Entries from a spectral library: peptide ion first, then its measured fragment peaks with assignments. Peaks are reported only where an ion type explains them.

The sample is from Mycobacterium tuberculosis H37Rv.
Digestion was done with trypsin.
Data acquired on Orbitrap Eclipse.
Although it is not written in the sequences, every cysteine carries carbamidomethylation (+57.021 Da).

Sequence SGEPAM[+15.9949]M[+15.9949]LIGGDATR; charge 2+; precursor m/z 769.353
145.061 9 b2
175.119 24 y1
259.140 9 y2-NH3
316.132 17 int. PAM[+15.9949]
347.204 32 y3
463.171 11 int. PAM[+15.9949]M[+15.9949]
519.252 7 y5
576.272 100 y6
600.808 22 y12-CH4SO^2
632.805 34 y12^2
689.358 67 y7
802.445 37 y8
885.480 29 y9-CH4SO
949.481 15 y9
1032.519 15 y10-CH4SO
1096.518 8 y10
1103.556 9 y11-CH4SO
1200.611 8 y12-CH4SO
Estimated confidence: 99%

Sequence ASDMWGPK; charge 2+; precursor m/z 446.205
129.101 24 y1-H2O
130.086 9 y1-NH3
131.081 30 a2
147.112 16 y1
159.076 19 b2
159.091 21 imm(W)
226.154 14 y2-H2O
244.165 66 y2
256.092 15 b3-H2O
274.104 10 b3
301.187 100 y3
487.267 52 y4
618.307 51 y5
733.334 95 y6
802.362 10 y7-H2O
820.366 79 y7
Estimated confidence: 99%

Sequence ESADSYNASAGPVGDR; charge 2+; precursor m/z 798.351
136.076 9 imm(Y)
175.119 38 y1
189.088 8 a2
199.072 14 b2-H2O
270.109 15 b3-H2O
274.102 10 int. SAD
347.168 20 y3
385.136 17 b4-H2O
472.169 28 b5-H2O
543.293 18 y5
600.311 62 y6
671.347 37 y7
758.381 84 y8
829.416 62 y9
926.440 12 y10-NH3
943.458 100 y10
1106.522 47 y11
1193.552 44 y12
1308.573 20 y13
Estimated confidence: 99%

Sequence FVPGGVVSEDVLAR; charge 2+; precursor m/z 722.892
120.081 20 imm(F)
127.086 5 int. PG-CO
155.081 11 int. PG
175.119 19 y1
185.127 4 int. LA
185.165 5 int. VL-CO
197.128 6 int. VP
212.103 24 int. PGG
213.161 4 int. VL
219.149 25 a2
247.144 8 b2
254.150 5 int. VPG
311.172 42 int. VPGG
359.242 6 y3
410.240 21 int. PGGVV
458.311 13 y4
573.337 4 y5
599.827 100 y12^2
702.378 11 y6
789.413 67 y7
888.479 72 y8
987.541 10 y9
1044.561 16 y10
1101.589 38 y11
1198.645 38 y12
Estimated confidence: 99%

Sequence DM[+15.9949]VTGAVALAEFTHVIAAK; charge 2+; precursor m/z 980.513
129.102 6 y1-H2O
201.124 8 y2-NH3
218.150 9 y2
247.113 7 int. M[+15.9949]V
263.070 89 b2
289.188 22 y3
329.182 12 int. VTGA
362.138 35 b3
402.270 16 y4
463.186 22 b4
501.338 13 y5
502.197 9 b5-H2O
520.213 10 b5
527.247 20 b6-CH4SO
573.230 13 b6-H2O
591.246 49 b6
626.318 10 b7-CH4SO
638.400 20 y6
690.317 18 b7
739.445 17 y7
761.352 17 b8
886.514 20 y8
1015.557 32 y9
1086.593 80 y10
1199.679 63 y11
1270.713 100 y12
1369.783 48 y13
1440.808 16 y14
1497.840 22 y15
1598.894 14 y16
Estimated confidence: 99%

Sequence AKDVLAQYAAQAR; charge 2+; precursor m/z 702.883
136.075 4 imm(Y)
158.092 3 y1-NH3
175.118 16 y1
183.112 5 b2-NH3
187.107 5 int. DV-CO
200.105 4 int. AQ
200.139 19 b2
215.103 7 int. DV
246.155 3 y2
297.156 8 b3-H2O
315.166 21 b3
328.187 8 int. DVL
343.198 6 int. KDV
357.190 3 y3-NH3
374.216 5 y3
386.239 8 a4
399.221 4 int. DVLA
414.235 12 b4
445.252 7 y4
456.280 4 int. KDVL
499.323 9 a5
516.290 16 y5
527.319 7 b5
598.356 5 b6
667.366 7 y12^2
679.352 29 y6
694.373 4 parent-NH3^2
790.390 8 y7-NH3
807.410 44 y7
878.447 100 y8
991.530 75 y9
1073.565 4 y10-NH3
1090.600 24 y10
1205.625 51 y11
Estimated confidence: 99%